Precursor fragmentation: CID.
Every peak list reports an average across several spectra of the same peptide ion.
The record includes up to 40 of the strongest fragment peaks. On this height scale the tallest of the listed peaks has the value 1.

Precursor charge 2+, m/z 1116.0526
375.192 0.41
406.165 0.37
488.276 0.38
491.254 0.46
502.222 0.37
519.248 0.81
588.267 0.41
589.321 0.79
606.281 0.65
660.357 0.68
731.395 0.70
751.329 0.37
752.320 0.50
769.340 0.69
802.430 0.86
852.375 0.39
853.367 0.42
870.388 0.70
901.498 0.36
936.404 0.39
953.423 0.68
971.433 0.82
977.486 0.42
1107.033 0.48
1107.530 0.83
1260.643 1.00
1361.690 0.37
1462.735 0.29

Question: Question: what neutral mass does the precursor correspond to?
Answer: Mass (neutral) 2230.091 Da, computed as (m/z − 1.00728) × 2.

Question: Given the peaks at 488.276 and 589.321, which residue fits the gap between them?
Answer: The observed gap, 101.045, agrees with the residue mass of threonine (T), 101.048.

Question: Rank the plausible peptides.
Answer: YNAGLSYTTPDFVAAATLNNK (secure)

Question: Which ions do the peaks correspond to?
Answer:
375.192 y3
406.165 b4
488.276 y4
491.254 a5
502.222 b5-NH3
519.248 b5
588.267 b6-H2O
589.321 y5
606.281 b6
660.357 y6
731.395 y7
751.329 b7-H2O
752.320 b7-NH3
769.340 b7
802.430 y8
852.375 b8-H2O
853.367 b8-NH3
870.388 b8
901.498 y9
953.423 b9-H2O
971.433 b9
977.486 y19++
1107.033 p-H2O++
1107.530 p-NH3++
1260.643 y12
1361.690 y13
1462.735 y14

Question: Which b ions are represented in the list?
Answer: b4, b5, b6, b7, b8 and b9.

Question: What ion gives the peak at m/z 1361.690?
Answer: The peak at m/z 1361.690 is assigned to y13, which represents the last 13 residues (TPDFVAAATLNNK), charge 1+.